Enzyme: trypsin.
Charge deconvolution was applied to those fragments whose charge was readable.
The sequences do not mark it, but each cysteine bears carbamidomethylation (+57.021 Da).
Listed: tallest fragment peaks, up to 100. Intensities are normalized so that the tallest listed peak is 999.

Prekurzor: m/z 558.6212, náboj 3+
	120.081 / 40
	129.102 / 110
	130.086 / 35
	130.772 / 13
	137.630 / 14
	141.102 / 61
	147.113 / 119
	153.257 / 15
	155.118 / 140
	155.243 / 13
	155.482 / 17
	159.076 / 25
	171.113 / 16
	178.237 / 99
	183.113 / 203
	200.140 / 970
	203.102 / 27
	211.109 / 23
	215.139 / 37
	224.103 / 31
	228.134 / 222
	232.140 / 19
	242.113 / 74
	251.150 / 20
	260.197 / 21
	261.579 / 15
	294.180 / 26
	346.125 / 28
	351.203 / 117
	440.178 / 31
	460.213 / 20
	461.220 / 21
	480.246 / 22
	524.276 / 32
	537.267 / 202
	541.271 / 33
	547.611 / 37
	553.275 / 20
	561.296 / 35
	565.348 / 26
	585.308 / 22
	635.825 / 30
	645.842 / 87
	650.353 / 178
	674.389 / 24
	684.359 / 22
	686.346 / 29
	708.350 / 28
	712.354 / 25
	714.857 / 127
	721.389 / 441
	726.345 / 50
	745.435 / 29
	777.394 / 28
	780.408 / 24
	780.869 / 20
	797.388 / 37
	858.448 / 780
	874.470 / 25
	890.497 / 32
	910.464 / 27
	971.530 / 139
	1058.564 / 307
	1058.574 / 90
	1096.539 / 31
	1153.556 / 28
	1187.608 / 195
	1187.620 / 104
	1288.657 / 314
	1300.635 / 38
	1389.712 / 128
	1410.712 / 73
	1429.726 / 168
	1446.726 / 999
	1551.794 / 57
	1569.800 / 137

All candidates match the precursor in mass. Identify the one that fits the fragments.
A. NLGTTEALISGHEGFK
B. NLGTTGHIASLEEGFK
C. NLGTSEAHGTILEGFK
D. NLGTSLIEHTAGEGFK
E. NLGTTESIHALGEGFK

Which one? E, NLGTTESIHALGEGFK. The number of matched b and y ions is 11 for A, 10 for B, 10 for C, 10 for D and 16 for E.

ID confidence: very high
Marked peaks:
y14 1446.726
a2 200.140
y8 858.448
y7 721.389
y12 1288.657
y10 1058.564
b2 228.134
y5 537.267
y11 1187.608
y6 650.353
y9 971.530
y13 1389.712
y14-H2O 2+ 714.857
y1 147.113
y3 351.203
y1-H2O 129.102
F immonium 120.081
y1-NH3 130.086
y12-H2O 2+ 635.825
y13-H2O 2+ 686.346
internal TT 203.102
y2 294.180
internal GT 159.076
y15 2+ 780.408
b2-NH3 211.109
y4 480.246
y11-H2O 2+ 585.308
internal IH 251.150
internal LG 171.113